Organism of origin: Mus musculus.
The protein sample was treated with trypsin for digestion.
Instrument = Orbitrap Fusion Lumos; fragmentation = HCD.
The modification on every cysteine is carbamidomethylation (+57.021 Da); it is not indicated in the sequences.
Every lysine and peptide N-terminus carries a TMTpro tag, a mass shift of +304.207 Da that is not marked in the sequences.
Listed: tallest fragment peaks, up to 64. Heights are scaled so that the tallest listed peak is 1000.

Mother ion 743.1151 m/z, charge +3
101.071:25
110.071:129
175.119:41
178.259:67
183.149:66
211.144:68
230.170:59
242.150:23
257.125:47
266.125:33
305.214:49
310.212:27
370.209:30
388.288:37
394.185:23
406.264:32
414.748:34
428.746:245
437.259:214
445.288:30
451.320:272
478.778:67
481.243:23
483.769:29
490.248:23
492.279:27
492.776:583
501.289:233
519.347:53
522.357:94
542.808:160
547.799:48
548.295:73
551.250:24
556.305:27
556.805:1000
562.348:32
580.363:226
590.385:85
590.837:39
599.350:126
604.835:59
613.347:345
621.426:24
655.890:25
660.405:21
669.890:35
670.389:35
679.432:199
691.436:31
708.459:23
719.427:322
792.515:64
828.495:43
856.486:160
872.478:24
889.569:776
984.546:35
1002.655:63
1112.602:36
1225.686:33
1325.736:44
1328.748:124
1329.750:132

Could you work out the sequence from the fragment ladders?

The precursor has m/z 743.1151 and charge 3+, which gives a neutral mass of 2226.323 Da.

y fragments, read from the C-terminus, starting with one water and one proton (19.018):
y1 451.320: +432.302 = K(+304.21)
y2 580.363: +129.043 = E
y3 679.432: +99.069 = V
y4 792.515: +113.083 = L/I
y5 889.569: +97.054 = P
y6 1002.655: +113.086 = L/I
Intact peptide (MH+) less the final y ion: 1224.68 = a gap that this step does not resolve

b series | from N-terminus | start H+ (1.007):
b1 406.264: +405.257 = T with the terminal +304.21
b2 519.347: +113.083 = L/I
b3 590.385: +71.038 = A
b4 719.427: +129.042 = E
b5 856.486: +137.059 = H
b6 984.546: +128.060 = Q
b7 1112.602: +128.056 = Q
b8 1225.686: +113.084 = L/I

For the matched peptide, TLAEHQQLIPLVEK, the calculated mass is 2226.323 Da. Note that the steps do not separate L from I.

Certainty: 0.99
Fragment matches: Imm-Q (101.071); Imm-H (110.071); int. IP-CO (183.149); int. IP (211.144); int. QL (242.150); int. QQ (257.125); int. HQ (266.125); cleaved tag (305.214); int. PLV (310.212); int. QQL (370.209); int. HQQ (394.185); b1 (406.264); b5++ (428.746); y5++ (445.288); y1 (451.320); b6-H2O++ (483.769); b6++ (492.776); b2 (519.347); b7-H2O++ (547.799); b7-NH3++ (548.295); b7++ (556.805); y2-H2O (562.348); y2 (580.363); b3 (590.385); b8-NH3++ (604.835); b8++ (613.347); b9++ (669.890); b9++ isotope (670.389); y3 (679.432); a4 (691.436); b4 (719.427); y4 (792.515); a5 (828.495); b5 (856.486); y5 (889.569); b6 (984.546); y6 (1002.655); b7 (1112.602); b8 (1225.686)